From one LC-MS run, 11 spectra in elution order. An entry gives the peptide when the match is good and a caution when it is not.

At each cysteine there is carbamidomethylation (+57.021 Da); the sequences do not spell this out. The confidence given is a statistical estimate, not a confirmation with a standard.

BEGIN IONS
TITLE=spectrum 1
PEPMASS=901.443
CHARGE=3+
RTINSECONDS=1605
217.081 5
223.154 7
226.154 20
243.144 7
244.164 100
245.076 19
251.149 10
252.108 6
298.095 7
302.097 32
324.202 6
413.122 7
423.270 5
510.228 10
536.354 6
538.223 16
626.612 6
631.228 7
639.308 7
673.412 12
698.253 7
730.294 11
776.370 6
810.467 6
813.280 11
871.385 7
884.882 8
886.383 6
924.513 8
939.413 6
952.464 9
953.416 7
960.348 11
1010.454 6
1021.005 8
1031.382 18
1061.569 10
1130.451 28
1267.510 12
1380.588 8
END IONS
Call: DEGVHCDFAVHLHNHHLVNKVPK - 99%
Chemical formula: C119H180N38O33S
Matched intensity: 73%
Species: Flavobacterium johnsoniae
Fragment annotation: y2 (244.164), b2 (245.076), b3 (302.097), b5 (538.223), b6 (698.253), b7 (813.280), b8 (960.348), b9 (1031.382), b10 (1130.451), b11 (1267.510), b12 (1380.588), b15++ (884.882), b16++ (953.416), y2-H2O (226.154), a2 (217.081), a5 (510.228), int(HL-CO) (223.154), int(NK) (243.144), int(HL) (251.149), int(HN) (252.108), int(HC) (298.095), int(HCD) (413.122)

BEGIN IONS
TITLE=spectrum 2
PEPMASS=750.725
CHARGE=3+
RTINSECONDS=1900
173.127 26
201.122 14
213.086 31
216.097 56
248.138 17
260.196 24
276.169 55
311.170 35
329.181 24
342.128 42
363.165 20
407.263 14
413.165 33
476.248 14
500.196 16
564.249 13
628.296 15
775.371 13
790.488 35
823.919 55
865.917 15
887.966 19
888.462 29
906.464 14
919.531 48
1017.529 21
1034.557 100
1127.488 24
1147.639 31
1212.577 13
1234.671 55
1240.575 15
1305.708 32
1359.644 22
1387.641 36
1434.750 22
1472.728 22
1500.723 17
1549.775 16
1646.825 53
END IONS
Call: ISQFKPDEASIDENRIFIK - 99%
Chemical formula: C101H160N26O32
Matched intensity: 81%
Species: Flavobacterium johnsoniae
Fragment annotation: y2 (260.196), y3 (407.263), y6 (790.488), y7 (919.531), y8 (1034.557), y9 (1147.639), y10 (1234.671), y11 (1305.708), y12 (1434.750), y13 (1549.775), y14 (1646.825), y14++ (823.919), y15++ (887.966), b2 (201.122), b3 (329.181), b4 (476.248), b15++ (865.917), y8-NH3 (1017.529), b3-H2O (311.170), a2 (173.127), int(PD) (213.086), int(SQ) (216.097), int(FK) (276.169), int(PDE) (342.128), int(SQF) (363.165), int(PDEA) (413.165), int(PDEAS) (500.196), y15++ iso1 (888.462)

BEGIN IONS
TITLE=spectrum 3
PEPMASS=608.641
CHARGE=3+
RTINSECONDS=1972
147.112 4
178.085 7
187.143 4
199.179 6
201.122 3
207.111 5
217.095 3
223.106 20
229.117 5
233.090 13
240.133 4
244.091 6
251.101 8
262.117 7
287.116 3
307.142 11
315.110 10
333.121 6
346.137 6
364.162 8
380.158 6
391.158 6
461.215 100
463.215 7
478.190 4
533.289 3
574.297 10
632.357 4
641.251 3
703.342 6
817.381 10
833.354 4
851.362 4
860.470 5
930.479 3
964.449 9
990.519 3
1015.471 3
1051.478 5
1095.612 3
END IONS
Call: EM(ox)GRDVFLDLVEKEK - 90%
Chemical formula: C79H130N20O27S
Matched intensity: 11%
Species: Flavobacterium johnsoniae
Fragment annotation: y1 (147.112), y4 (533.289), y5 (632.357), y7 (860.470), b7 (851.362), b8 (964.449), b7-H2O (833.354), b9-CH4SO (1015.471)

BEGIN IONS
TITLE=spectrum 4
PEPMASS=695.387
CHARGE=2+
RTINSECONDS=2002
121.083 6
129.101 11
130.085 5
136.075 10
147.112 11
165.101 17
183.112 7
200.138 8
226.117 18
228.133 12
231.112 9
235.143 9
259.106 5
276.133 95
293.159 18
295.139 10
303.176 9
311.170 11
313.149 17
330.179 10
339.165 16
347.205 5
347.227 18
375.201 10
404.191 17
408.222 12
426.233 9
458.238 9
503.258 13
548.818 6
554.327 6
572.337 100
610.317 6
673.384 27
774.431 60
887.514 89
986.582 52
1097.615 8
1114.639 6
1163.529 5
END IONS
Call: GAFQVITTPQSIK - 99%
Chemical formula: C63H104N16O19
Matched intensity: 79%
Species: Flavobacterium johnsoniae
Fragment annotation: y1 (147.112), y3 (347.227), y5 (572.337), y6 (673.384), y7 (774.431), y8 (887.514), y9 (986.582), y10 (1114.639), b3 (276.133), b4 (404.191), b5 (503.258), y1-H2O (129.101), y1-NH3 (130.085), y5-H2O (554.327), y10-NH3 (1097.615), y10-H2O++ (548.818), int(QV-CO) (200.138), int(PQ) (226.117), int(QV) (228.133), int(PQS-H2O) (295.139), int(PQS) (313.149), int(FQV) (375.201), int(PQSI) (426.233)

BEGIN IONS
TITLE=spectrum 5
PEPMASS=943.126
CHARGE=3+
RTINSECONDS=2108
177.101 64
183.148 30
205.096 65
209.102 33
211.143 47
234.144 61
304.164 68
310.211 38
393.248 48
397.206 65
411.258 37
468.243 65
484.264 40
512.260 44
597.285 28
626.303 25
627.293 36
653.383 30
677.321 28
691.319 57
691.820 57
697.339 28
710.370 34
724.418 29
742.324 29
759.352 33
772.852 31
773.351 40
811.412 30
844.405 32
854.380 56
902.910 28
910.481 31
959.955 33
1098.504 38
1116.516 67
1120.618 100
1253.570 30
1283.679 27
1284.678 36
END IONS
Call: GFVAHNAFGNTHQYYPIVTLEAYSK - 99%
Chemical formula: C132H187N33O37
Matched intensity: 88%
Species: Flavobacterium johnsoniae
Fragment annotation: y2 (234.144), y3 (397.206), y4 (468.243), y5 (597.285), y6 (710.370), y7 (811.412), y8 (910.481), y10 (1120.618), y11 (1283.679), b2 (205.096), b3 (304.164), b5 (512.260), b6 (626.303), b7 (697.339), b8 (844.405), b11 (1116.516), b12 (1253.570), b12++ (627.293), b13++ (691.319), b14++ (772.852), b15++ (854.380), b16++ (902.910), b11-H2O (1098.504), a2 (177.101), a5 (484.264), int(PI-CO) (183.148), int(AH) (209.102), int(PI) (211.143), int(PIV) (310.211), int(PIVT) (411.258), int(PIVTLE) (653.383), b13++ iso1 (691.820), b14++ iso1 (773.351), y11 iso1 (1284.678)

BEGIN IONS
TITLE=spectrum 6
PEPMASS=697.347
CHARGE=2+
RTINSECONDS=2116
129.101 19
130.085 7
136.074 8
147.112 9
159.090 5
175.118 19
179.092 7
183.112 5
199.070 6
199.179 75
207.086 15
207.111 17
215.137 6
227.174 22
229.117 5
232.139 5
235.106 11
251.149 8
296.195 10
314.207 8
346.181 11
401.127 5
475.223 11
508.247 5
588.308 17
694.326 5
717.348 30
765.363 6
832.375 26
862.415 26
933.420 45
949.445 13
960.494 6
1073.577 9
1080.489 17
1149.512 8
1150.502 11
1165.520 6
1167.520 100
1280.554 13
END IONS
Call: LISFTDEIENGR - 99%
Chemical formula: C60H96N16O22
Matched intensity: 69%
Species: Flavobacterium johnsoniae
Fragment annotation: y1 (175.118), y2 (232.139), y3 (346.181), y4 (475.223), y5 (588.308), y6 (717.348), y7 (832.375), y8 (933.420), y9 (1080.489), y10 (1167.520), b2 (227.174), b3 (314.207), y10-H2O (1149.512), y10-NH3 (1150.502), b3-H2O (296.195), a2 (199.179), int(SF-CO) (207.111), int(SF) (235.106)

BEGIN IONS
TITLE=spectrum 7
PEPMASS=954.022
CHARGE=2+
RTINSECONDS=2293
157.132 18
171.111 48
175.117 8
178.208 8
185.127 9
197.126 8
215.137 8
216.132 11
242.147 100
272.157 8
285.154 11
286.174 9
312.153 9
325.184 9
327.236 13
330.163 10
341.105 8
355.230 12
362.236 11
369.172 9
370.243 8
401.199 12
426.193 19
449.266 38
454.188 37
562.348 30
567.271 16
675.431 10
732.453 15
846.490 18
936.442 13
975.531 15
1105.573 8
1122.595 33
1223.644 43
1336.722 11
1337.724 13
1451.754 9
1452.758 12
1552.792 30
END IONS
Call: GIAITDLTFENGLISSKK - 99%
Chemical formula: C85H143N21O28
Matched intensity: 80%
Species: Flavobacterium johnsoniae
Fragment annotation: y3 (362.236), y4 (449.266), y5 (562.348), y6 (675.431), y7 (732.453), y8 (846.490), y9 (975.531), y10 (1122.595), y11 (1223.644), y12 (1336.722), y13 (1451.754), y14 (1552.792), b2 (171.111), b3 (242.147), b4 (355.230), y10-NH3 (1105.573), a4 (327.236), int(IA-CO) (157.132), int(IA) (185.127), int(IT-H2O) (197.126), int(IT) (215.137), int(SK) (216.132), int(NGL) (285.154), int(AIT) (286.174), int(ITD-H2O) (312.153), int(ITD) (330.163), int(AITD) (401.199), y12 iso1 (1337.724), y13 iso1 (1452.758)

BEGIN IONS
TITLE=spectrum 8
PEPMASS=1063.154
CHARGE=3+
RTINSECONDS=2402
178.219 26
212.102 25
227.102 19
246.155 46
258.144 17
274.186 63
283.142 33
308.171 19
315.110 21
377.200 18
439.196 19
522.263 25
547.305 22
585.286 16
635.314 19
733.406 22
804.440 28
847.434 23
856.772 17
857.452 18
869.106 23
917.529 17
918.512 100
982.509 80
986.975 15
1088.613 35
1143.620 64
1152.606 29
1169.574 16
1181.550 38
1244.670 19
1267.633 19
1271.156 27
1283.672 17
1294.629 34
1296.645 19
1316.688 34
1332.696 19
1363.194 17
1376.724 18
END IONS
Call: FYQSLGFVEQGEQYDEDGIPHIEM(ox)LRA - 60%
Fragment annotation: y2 (246.155), y5 (635.314), y8 (982.509), y10 (1152.606), y11 (1267.633), b3 (439.196), y8-CH4SO (918.512), y10-CH4SO (1088.613), b10-H2O (1181.550), a2 (283.142), int(SLG) (258.144)
Likely interfering peptide: GLHVDPIDYGNIPGCTYATPEIASVGLTEK (3+, m/z 1063.18): b3 (308.171), y3 (377.200), b5 (522.263), y5 (547.305), y7 (733.406), y8 (804.440), y9 (917.529), y11 (1143.620), y12 (1244.670), b12 (1294.629)

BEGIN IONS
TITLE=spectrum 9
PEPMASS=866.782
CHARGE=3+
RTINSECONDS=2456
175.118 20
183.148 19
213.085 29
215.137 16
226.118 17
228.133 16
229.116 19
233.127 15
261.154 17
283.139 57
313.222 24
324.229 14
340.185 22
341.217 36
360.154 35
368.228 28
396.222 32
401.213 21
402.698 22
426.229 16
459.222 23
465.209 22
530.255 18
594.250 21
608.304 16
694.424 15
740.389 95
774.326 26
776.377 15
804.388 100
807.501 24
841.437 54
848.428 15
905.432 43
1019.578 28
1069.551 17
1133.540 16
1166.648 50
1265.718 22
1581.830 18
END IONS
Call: VKALPANLPDFVEADITPLEM(ox)GNK - 90%
Chemical formula: C116H188N28O37S
Matched intensity: 70%
Species: Flavobacterium johnsoniae
Fragment annotation: y2 (261.154), y4 (465.209), y5 (594.250), y7 (804.388), y7++ (402.698), y8 (905.432), y10 (1133.540), b7 (694.424), b8 (807.501), b10 (1019.578), b11 (1166.648), b12 (1265.718), y4-CH4SO (401.213), y5-CH4SO (530.255), y7-CH4SO (740.389), y8-CH4SO (841.437), y10-CH4SO (1069.551), int(PAN) (283.139), int(KAL) (313.222), int(PLE) (340.185), int(PDF) (360.154), int(LPAN) (396.222), int(PDFV) (459.222)

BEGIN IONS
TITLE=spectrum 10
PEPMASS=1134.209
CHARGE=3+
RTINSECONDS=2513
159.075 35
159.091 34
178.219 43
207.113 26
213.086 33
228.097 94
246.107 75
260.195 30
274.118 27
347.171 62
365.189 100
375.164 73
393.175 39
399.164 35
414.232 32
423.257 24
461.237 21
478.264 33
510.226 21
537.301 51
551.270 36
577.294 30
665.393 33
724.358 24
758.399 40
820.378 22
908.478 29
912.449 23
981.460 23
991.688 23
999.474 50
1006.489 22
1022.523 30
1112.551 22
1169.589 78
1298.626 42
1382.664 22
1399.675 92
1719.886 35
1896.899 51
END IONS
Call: TGSFISSTFYGDKLPDWVTEFNNEKNYLK - 90%
Chemical formula: C157H226N36O49
Matched intensity: 56%
Species: Flavobacterium johnsoniae
Fragment annotation: y2 (260.195), y3 (423.257), y4 (537.301), y5 (665.393), y7 (908.478), y8 (1022.523), y9 (1169.589), y10 (1298.626), y11 (1399.675), y15 (1896.899), b2 (159.075), b3 (246.107), b4 (393.175), b3-H2O (228.097), b4-H2O (375.164), int(PD) (213.086), int(PDW) (399.164), int(GDKL) (414.232), W immonium (159.091)

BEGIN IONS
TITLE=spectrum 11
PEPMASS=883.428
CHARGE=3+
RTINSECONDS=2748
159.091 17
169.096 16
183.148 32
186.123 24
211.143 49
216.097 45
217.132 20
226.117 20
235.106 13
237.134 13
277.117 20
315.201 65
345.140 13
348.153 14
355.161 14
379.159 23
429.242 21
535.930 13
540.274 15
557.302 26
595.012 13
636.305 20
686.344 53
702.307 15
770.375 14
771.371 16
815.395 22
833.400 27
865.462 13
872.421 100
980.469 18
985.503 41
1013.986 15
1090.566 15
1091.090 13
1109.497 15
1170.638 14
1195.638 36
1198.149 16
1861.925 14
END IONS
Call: EKDFEALFEAASDPLIWEQNPAK - 90%
Chemical formula: C121H178N28O39
Matched intensity: 64%
Species: Flavobacterium johnsoniae
Fragment annotation: y3 (315.201), y4 (429.242), y5 (557.302), y6 (686.344), y7 (872.421), y8 (985.503), y10 (1195.638), b7 (833.400), b8 (980.469), y5-NH3 (540.274), b3-H2O (355.161), b6-H2O (702.307), b7-H2O (815.395), int(PA) (169.096), int(PL-CO) (183.148), int(PL) (211.143), int(FE) (277.117), int(AASD) (345.140), int(FEA) (348.153), W immonium (159.091)

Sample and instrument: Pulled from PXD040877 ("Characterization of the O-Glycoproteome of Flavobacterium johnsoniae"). The biological material was derived from Flavobacterium johnsoniae UW101. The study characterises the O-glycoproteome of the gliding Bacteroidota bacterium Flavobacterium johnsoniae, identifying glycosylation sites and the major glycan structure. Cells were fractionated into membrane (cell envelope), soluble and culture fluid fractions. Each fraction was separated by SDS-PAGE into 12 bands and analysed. Sample details: strain: UW101; material: soluble fraction; extract: SDS-PAGE gel bands, trypsin digest. Protein digestion was performed with trypsin. Acquisition instrument: Orbitrap Fusion Lumos.